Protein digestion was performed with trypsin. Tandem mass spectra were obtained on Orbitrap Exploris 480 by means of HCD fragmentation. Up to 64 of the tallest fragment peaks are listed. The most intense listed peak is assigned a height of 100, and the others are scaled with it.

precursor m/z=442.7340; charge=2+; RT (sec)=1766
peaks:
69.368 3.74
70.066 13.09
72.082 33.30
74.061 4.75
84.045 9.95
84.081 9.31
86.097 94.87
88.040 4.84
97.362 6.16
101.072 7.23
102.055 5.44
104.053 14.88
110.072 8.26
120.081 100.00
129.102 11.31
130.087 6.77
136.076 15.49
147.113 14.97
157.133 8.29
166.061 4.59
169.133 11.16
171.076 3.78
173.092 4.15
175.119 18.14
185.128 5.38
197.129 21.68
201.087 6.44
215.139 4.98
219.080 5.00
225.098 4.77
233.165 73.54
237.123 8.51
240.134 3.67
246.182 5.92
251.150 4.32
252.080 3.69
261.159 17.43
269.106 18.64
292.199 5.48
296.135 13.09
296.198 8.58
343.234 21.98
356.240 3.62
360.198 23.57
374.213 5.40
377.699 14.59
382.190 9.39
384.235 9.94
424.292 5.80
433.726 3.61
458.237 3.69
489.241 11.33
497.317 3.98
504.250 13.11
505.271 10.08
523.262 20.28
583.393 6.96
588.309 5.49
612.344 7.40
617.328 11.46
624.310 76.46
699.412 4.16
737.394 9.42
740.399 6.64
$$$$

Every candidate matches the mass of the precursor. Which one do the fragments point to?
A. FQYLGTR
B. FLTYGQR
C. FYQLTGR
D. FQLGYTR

Choice B, FLTYGQR. Matched fragment ions of the b and y series: 2 for A, 6 for B, 2 for C and 2 for D.

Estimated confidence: 99%
Peak annotations: {"74.061": "T immonium", "84.045": "Q-17 immonium", "86.097": "L/I immonium", "101.072": "Q immonium", "120.081": "F immonium", "136.076": "Y immonium", "175.119": "y1", "197.129": "internal LT-18", "215.139": "internal LT", "233.165": "a2", "261.159": "b2", "360.198": "y3", "433.726": "precursor-18(2+)", "523.262": "y4", "624.310": "y5", "737.394": "y6"}
Probably co-isolated: RGGIIDQVDAQR (3+), giving y3 374.213, b4 384.235, y4 489.241, b5 497.317, y5 588.309, b6 612.344